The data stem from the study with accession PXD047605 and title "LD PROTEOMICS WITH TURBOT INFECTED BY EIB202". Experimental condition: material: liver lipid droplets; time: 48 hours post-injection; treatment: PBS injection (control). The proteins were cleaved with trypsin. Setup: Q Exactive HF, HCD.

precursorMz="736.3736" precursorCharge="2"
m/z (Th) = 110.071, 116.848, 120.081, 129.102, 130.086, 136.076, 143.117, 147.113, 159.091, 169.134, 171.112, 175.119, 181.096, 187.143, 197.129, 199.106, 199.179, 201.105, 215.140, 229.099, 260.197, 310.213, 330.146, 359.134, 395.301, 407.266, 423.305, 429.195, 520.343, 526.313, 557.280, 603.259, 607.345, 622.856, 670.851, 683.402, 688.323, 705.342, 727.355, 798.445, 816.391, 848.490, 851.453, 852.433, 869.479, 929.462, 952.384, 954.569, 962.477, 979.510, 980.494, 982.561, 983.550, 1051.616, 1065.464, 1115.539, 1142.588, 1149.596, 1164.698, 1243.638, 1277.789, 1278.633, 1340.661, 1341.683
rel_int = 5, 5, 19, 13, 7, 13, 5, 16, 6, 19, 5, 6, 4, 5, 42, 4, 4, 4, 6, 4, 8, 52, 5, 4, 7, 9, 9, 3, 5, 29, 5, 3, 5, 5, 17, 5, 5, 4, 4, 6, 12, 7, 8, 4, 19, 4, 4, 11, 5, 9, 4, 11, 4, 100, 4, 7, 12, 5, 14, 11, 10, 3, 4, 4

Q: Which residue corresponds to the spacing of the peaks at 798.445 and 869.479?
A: The match is alanine (A): gap 71.034, residue mass 71.037.

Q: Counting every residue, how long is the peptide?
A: 12 residues long.

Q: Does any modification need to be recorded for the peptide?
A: Yes, report carbamidomethylation on C4.

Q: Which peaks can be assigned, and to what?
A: 120.081 [Imm-F] | 129.102 [y1-H2O] | 130.086 [y1-NH3] | 136.076 [Imm-Y] | 147.113 [y1] | 201.105 [a2] | 229.099 [b2] | 260.197 [y2] | 330.146 [b3] | 407.266 [y3] | 520.343 [y4] | 603.259 [b5] | 670.851 [y11^2] | 683.402 [y5] | 727.355 [parent-H2O^2] | 798.445 [y6] | 851.453 [y7-H2O] | 852.433 [y7-NH3] | 869.479 [y7] | 952.384 [b8] | 982.561 [y8] | 1065.464 [b9] | 1142.588 [y9] | 1243.638 [y10]

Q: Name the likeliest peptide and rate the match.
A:
* MPTC(+57.02)IADYIFLK, 0.99

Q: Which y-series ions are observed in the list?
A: y1, y2, y3, y4, y5, y6, y7, y8, y9, y10 and y11.

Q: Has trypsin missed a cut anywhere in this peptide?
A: None were missed.

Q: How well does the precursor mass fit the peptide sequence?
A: The calculated m/z is 736.3698, so the error is +5.1 ppm.